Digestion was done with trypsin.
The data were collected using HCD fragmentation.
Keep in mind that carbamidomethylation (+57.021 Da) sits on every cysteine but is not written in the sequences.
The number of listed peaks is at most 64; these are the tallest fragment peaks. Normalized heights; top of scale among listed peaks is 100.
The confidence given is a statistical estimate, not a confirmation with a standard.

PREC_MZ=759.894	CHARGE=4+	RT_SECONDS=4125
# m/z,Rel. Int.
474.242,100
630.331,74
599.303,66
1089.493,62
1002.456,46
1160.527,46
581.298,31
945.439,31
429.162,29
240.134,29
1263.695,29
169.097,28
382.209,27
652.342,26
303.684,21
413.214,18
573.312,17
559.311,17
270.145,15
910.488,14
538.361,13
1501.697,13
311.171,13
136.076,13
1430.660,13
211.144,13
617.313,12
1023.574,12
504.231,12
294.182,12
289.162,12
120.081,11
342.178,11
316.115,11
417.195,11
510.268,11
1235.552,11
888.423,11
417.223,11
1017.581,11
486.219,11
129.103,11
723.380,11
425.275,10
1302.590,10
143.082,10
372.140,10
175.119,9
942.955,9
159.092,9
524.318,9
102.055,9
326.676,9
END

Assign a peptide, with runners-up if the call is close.
SSLESIPLTLLPAAAAAGAAAASGGEEGVGGAGGR - 99%

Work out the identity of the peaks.
y1 (175.119), y3 (289.162), y5 (417.223), y6 (474.242), y7 (573.312), y8 (630.331), y10 (888.423), y11 (945.439), y12 (1002.456), y13 (1089.493), y14 (1160.527), y16 (1302.590), y18 (1430.660), y19 (1501.697), b4 (417.195), b5 (504.231), b6 (617.313), b3-H2O (270.145), b5-H2O (486.219), b6-H2O (599.303), b9-H2O (910.488), b10-H2O (1023.574), int(AA) (143.082), int(PA) (169.097), int(IP) (211.144), int(PAA) (240.134), int(PAAA) (311.171), int(GEE) (316.115), int(PAAAA) (382.209), int(IPLT) (425.275), int(PLTLL) (538.361), imm E (102.055)